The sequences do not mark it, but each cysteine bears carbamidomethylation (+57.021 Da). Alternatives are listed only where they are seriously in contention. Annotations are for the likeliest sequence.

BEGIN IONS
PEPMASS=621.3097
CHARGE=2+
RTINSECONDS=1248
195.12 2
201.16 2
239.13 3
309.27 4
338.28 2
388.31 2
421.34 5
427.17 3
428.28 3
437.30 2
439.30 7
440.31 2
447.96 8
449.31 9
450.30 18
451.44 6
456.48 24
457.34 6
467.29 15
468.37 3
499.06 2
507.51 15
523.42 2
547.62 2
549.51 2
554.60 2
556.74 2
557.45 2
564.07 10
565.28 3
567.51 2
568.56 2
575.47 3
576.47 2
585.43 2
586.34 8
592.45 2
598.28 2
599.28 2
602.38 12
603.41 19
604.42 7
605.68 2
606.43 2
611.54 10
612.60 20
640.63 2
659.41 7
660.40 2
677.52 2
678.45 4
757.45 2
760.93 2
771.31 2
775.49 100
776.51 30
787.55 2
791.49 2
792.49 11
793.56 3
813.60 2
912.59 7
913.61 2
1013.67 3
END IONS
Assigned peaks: y4 at 450.30, y6 at 678.45, y7 at 775.49, y8 at 912.59, y9 at 1013.67, y9++ at 507.51, y10++ at 564.07, b4 at 467.29, b6 at 677.52, b7 at 792.49, y8-H2O++ at 447.96, b4-H2O at 449.31, b6-H2O at 659.41, a2 at 201.16, a4 at 439.30, parent-H2O++ at 612.60, y4 isotope at 451.44, b4 isotope at 468.37, y7 isotope at 776.51, b7 isotope at 793.56, y8 isotope at 913.61
Peptide call: DITHPIN(deam)SSTR
Match probability: 95%
Elemental formula: C51H84N16O20 | Share of listed intensity explained: 63% | Cleavages seen: 7 of 10 | Protein match: Putative septation protein SpoVG (spoVG, P28015) | Order not shown by the fragments: S8-R11

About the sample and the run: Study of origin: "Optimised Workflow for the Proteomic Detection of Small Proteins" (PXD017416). The sample analysed here came from Bacillus subtilis subsp. subtilis str. 168. Recorded for this sample: strain: 168 trp+; material: cells (intracellular proteins); extract: Arg-C digest; method: LTQ Orbitrap Elite, CID. Ions fragmented via CID. The fragment scans are low resolution (about ±0.5 m/z).